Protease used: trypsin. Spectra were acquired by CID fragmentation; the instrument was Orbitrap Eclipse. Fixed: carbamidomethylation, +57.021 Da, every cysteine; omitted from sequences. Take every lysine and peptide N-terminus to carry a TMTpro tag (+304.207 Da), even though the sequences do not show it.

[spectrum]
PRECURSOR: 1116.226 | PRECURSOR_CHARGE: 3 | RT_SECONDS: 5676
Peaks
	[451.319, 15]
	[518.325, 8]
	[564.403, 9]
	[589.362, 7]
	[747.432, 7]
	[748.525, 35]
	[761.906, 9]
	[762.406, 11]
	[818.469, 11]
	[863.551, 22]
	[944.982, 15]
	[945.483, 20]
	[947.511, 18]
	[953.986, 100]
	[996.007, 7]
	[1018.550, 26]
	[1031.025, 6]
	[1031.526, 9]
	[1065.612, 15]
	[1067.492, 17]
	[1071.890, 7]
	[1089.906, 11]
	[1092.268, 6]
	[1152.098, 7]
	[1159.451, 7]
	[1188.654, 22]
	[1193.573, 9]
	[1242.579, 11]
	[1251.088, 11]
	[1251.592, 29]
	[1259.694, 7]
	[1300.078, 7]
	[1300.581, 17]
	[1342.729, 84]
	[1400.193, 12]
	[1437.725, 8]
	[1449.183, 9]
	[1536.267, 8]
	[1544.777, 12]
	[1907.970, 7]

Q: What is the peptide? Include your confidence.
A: AAAASAAEAGIAT[Phospho]PGTEGERDSDDALLK (strong, 95%)

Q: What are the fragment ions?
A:
451.319,y1
518.325,b3
564.403,y2
589.362,b4
747.432,b6
748.525,y4
761.906,y11^2+
762.406,y11^2+ M+1
818.469,b7
863.551,y5
944.982,y15-H2O^2+
945.483,y15-NH3^2+
947.511,b8
953.986,y15^2+
1018.550,b9
1031.025,y17-H3PO4^2+
1031.526,y17-H3PO4^2+ M+1
1065.612,y7
1188.654,b11
1193.573,b23-H3PO4^2+
1251.088,b24-H3PO4^2+
1251.592,b24-H3PO4^2+ M+1
1259.694,b12
1300.078,b24^2+
1300.581,b24^2+ M+1
1342.729,b13-H3PO4

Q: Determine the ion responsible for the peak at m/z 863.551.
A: Assignment for m/z 863.551: y5, i.e. the last 5 residues (DALLK), charge 1+.

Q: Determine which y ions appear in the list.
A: y1, y2, y4, y5, y7, y11 and y15.